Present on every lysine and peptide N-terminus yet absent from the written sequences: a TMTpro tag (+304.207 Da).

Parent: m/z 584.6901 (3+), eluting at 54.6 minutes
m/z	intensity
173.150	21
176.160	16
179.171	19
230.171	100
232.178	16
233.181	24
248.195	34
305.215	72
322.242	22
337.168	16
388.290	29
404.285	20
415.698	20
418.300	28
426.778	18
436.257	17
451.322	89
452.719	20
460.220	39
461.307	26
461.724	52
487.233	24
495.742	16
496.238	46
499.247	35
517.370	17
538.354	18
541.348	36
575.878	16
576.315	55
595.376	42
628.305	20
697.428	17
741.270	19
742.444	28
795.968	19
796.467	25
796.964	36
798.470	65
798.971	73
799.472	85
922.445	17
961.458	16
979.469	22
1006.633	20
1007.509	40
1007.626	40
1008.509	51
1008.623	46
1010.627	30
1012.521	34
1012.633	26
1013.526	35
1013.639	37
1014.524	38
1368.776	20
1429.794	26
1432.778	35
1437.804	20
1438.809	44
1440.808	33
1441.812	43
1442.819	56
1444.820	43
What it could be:
* KDSAFGSK	90%
Mods: only the fixed ones | Elemental formula: C60[13C]21H133N13[15N]6O22 | Monoisotopic mass: 1751.0399 Da | Precursor mass error: +4.9 ppm | Bond coverage: 5 of 7 | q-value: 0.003 | Source protein: Nuclear receptor corepressor 1 (Ncor1, Q5RIM6) | Protein positions: 146-153 | Protein's organism: Mus musculus | Stretches of unproven order: K1-D2, S3-A4
Annotation:
451.322 y1
305.215 intact tag
595.376 y3
742.444 y4
538.354 y2
426.778 b2^2+

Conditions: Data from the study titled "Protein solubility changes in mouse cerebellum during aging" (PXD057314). Organism(s): Mus musculus. Experimental condition: run type: fraction series; material: cerebellum; fraction: 20. Proteins were proteolysed with trypsin. The spectra come from Orbitrap Exploris 480, and fragmentation was by HCD.